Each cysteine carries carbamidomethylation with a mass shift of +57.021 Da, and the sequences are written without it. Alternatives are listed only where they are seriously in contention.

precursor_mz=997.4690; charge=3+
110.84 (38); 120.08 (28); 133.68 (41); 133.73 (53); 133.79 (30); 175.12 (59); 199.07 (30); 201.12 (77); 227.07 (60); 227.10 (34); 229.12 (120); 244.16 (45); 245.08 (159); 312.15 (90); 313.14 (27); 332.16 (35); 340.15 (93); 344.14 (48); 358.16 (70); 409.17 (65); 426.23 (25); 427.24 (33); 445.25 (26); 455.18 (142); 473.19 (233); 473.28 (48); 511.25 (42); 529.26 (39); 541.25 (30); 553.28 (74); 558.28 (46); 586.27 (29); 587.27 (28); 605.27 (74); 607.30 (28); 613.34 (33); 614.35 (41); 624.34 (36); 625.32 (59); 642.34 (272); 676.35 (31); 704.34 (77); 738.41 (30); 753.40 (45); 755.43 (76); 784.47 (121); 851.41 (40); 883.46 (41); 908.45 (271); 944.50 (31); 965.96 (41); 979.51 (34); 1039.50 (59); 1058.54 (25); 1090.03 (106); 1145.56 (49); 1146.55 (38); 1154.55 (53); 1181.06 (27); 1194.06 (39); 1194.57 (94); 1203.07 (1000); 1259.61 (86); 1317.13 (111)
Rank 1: EDIDLPETFDAREQWSNCPTIGQIR
Conf.: firm
Other possibilities: none found
Calculated monoisotopic mass: 2989.3876 Da
Share of listed intensity explained: 66%
Bonds covered: 15 of 24
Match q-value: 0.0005
Organism: Mus musculus
Precursor neutral mass: 2989.385 Da
Cleavage: one end was not made by the enzyme
Peak annotations:
mz,ion
120.08,imm. F
175.12,y1
201.12,int(DI-CO)
227.07,b2-H2O
227.10,int(PE)
229.12,int(DI)
245.08,b2
340.15,b3-H2O
344.14,int(DID)
358.16,b3
455.18,b4-H2O
473.19,b4
473.28,y4
558.28,a5
586.27,b5
784.47,y7
908.45,y15²⁺
944.50,y8
965.96,y16²⁺
1039.50,y17²⁺
1058.54,y9
1090.03,y18²⁺
1145.56,y10
1154.55,y19²⁺
1194.06,y20-H2O²⁺
1194.57,y20-NH3²⁺
1203.07,y20²⁺
1259.61,y21²⁺
1317.13,y22²⁺

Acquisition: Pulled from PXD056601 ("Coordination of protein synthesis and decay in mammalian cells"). The sample was taken from Mus musculus. Digestion of the proteins employed trypsin. Measured on Orbitrap Exploris 480 (HCD).